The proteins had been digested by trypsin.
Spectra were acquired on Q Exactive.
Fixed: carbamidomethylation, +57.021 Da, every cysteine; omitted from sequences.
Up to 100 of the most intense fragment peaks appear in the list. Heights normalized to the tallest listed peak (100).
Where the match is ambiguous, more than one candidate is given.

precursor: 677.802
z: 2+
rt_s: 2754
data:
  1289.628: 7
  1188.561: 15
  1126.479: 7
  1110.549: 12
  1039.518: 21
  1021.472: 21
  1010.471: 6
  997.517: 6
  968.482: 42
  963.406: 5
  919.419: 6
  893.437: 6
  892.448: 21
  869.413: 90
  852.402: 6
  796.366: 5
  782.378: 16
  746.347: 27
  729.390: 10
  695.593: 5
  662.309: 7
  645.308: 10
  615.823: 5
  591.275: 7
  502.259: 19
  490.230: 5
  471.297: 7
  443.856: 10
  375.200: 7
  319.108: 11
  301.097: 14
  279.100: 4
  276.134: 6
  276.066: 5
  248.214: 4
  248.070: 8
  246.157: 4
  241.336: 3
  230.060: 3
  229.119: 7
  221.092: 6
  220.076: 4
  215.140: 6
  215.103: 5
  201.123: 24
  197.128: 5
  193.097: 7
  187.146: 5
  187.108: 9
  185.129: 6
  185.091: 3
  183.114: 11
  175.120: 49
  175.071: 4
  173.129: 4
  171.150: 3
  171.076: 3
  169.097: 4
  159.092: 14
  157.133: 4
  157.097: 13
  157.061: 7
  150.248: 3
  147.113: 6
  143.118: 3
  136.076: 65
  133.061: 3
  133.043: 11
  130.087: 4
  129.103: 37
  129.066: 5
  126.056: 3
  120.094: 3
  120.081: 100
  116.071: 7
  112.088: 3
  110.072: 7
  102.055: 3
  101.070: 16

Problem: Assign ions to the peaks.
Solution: 175.120 is y1 | 246.157 is y2 | 375.200 is y3 | 490.230 is y4 | 591.275 is y5 | 662.309 is y6 | 963.406 is y8 | 1126.479 is y9 | 229.119 is b2 | 102.055 is a1 | 201.123 is a2 | 112.088 is imm. R-NH3 | 136.076 is imm. Y | 159.092 is imm. W

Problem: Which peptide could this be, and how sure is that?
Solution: EVYDWATDEAR
ID confidence: 99%
Runners-up: none